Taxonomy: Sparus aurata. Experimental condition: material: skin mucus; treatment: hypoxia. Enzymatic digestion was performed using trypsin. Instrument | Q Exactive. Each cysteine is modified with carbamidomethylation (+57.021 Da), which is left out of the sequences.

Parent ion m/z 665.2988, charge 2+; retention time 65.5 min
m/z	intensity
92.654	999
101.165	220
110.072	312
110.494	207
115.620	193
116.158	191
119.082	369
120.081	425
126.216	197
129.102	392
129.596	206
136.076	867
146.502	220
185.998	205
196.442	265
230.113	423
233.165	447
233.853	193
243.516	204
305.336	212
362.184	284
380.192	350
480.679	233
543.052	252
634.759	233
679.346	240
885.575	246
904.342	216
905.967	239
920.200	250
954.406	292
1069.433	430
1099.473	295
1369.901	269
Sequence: LFDDCTQQFR (prob. 0.90)
Modifications: only the fixed ones
Elemental formula: C57H84N16O19S
Error: +0.8 ppm
Bonds covered: 3 of 9
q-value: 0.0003
Neutral mass: 1328.583 Da
Stretches of unproven order: L1-F2, D4-C5, T6-R10
Peak assignments:
y(5): 679.346
y(7): 954.406
y(8): 1069.433
a(2): 233.165
Imm-F: 120.081